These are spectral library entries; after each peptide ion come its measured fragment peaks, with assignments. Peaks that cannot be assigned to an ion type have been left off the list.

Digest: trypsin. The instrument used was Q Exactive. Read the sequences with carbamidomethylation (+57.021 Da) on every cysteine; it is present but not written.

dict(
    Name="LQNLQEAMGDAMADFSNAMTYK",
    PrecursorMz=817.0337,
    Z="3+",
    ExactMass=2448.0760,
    masses=[175.090, 187.072, 203.085, 235.108, 242.150, 244.092, 304.096, 310.177, 318.114, 329.146, 356.193, 371.190, 375.134, 411.224, 469.277, 542.266, 580.309, 597.338, 613.302, 726.378, 727.342, 780.388, 797.420, 814.379, 961.442, 1076.471, 1100.508, 1147.511],
    heights=[8, 7, 6, 5, 31, 10, 12, 26, 6, 12, 37, 7, 7, 27, 14, 24, 9, 9, 7, 15, 13, 13, 14, 78, 52, 93, 11, 100],
    assignment=["internal-AM-CO", "internal-DA", "internal-AM", "internal-FS", "b2", "internal-GDA", "internal-MGD", "y2", "internal-DAM", "internal-QEA", "b3", "internal-LQE", "internal-AMGD", "y3", "b4", "y4", "b5-NH3", "b5", "y5", "b6", "y6", "b7-NH3", "b7", "y7", "y8", "y9", "b10", "y10"]
)
How sure: 99%

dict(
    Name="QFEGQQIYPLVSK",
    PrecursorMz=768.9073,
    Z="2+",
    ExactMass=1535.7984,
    masses=[120.081, 129.102, 130.086, 136.076, 147.113, 183.149, 186.087, 211.145, 216.135, 234.145, 248.140, 259.108, 276.134, 297.120, 310.213, 314.146, 315.130, 333.214, 374.208, 387.168, 388.150, 397.246, 445.172, 446.299, 462.199, 473.275, 543.351, 572.249, 573.232, 688.403, 700.306, 701.290, 706.414, 813.388, 819.498, 930.534, 947.559, 976.454, 1132.644, 1186.588, 1261.676],
    heights=[15, 17, 6, 15, 11, 8, 9, 19, 6, 36, 25, 21, 8, 16, 12, 8, 5, 21, 9, 5, 13, 7, 6, 6, 5, 9, 100, 5, 9, 5, 16, 17, 60, 23, 17, 14, 15, 31, 13, 10, 7],
    assignment=["F immonium", "y1-H2O", "y1-NH3", "Y immonium", "y1", "internal-PL-CO", "internal-GQ", "internal-PL", "y2-H2O", "y2", "a2", "b2-NH3", "b2", "internal-EGQ-H2O", "internal-PLV", "internal-GQQ", "internal-EGQ", "y3", "internal-IYP", "b3-H2O", "b3-NH3", "internal-PLVS", "b4-NH3", "y4", "b4", "internal-YPLV", "y5", "b5-H2O", "b5-NH3", "y6-H2O", "b6-H2O", "b6-NH3", "y6", "b7-H2O", "y7", "y8-NH3", "y8", "b8-H2O", "y10", "b10-H2O", "y11"]
)
How sure: 99%

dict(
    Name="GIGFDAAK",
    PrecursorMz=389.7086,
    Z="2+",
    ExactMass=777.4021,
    masses=[84.081, 86.097, 120.081, 129.103, 130.086, 143.118, 147.113, 171.113, 177.102, 187.072, 200.140, 205.097, 218.150, 263.104, 289.187, 320.124, 334.140, 404.214, 551.282, 608.304],
    heights=[6, 46, 10, 9, 6, 100, 11, 10, 6, 2, 2, 6, 13, 2, 12, 24, 1, 8, 2, 47],
    assignment=["K-NH3 immonium", "L/I immonium", "F immonium", "y1-H2O", "y1-NH3", "a2", "y1", "b2", "internal-GF-CO", "internal-DA", "a3", "internal-GF", "y2", "internal-FD", "y3", "internal-GFD", "internal-FDA", "y4", "y5", "y6"]
)
How sure: 99%

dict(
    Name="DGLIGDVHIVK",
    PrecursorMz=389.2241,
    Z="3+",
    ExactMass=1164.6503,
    masses=[84.082, 86.097, 88.040, 110.072, 129.102, 130.086, 143.118, 145.061, 147.113, 171.113, 173.056, 223.156, 237.135, 246.182, 248.666, 251.151, 258.145, 286.140, 298.200, 350.219, 352.163, 359.266, 409.184, 440.768, 449.289, 465.248, 496.326, 595.393, 710.423, 767.442],
    heights=[11, 100, 6, 13, 9, 8, 7, 5, 11, 2, 6, 3, 4, 3, 3, 5, 3, 5, 4, 7, 3, 4, 15, 2, 2, 2, 9, 7, 6, 34],
    assignment=["K-NH3 immonium", "L/I immonium", "a1", "H immonium", "y1-H2O", "y1-NH3", "internal-GL-CO", "a2", "y1", "internal-GL", "b2", "internal-HI-CO", "internal-VH", "y2", "y4^2+", "internal-HI", "a3", "b3", "y5^2+", "internal-VHI", "internal-DVH", "y3", "internal-GDVH", "y8^2+", "internal-VHIV", "internal-DVHI", "y4", "y5", "y6", "y7"]
)
How sure: 99%